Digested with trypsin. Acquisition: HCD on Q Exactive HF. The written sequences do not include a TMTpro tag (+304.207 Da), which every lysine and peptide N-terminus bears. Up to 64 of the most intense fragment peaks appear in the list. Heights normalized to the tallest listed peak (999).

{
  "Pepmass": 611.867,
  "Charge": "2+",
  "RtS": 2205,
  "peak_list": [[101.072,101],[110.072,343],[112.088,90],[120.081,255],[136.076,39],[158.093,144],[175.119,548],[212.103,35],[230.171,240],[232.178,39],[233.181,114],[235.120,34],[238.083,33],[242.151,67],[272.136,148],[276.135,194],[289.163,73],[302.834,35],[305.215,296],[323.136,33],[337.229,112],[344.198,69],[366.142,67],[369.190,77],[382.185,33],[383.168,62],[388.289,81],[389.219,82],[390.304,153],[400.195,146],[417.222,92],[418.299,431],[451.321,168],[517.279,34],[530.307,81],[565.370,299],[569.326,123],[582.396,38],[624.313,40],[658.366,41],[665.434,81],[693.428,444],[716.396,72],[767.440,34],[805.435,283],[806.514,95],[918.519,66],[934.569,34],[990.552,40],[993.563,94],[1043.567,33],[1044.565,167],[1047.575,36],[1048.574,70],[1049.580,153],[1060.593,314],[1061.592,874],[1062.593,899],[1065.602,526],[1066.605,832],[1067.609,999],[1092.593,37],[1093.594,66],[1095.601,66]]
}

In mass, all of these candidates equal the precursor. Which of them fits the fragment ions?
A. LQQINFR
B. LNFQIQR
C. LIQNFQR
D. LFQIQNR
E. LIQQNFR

The answer is D.

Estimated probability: 99%
Annotated peaks: 101.072 is imm. Q, 112.088 is imm. R-17, 120.081 is imm. F, 158.093 is y1-17, 175.119 is y1, 272.136 is y2-17, 289.163 is y2, 305.215 is intact tag, 389.219 is internal FQI, 390.304 is a1, 400.195 is y3-17, 417.222 is y3, 418.299 is b1, 517.279 is internal FQIQ, 530.307 is y4, 565.370 is b2, 658.366 is y5, 665.434 is a3, 693.428 is b3, 805.435 is y6, 806.514 is b4, 934.569 is b5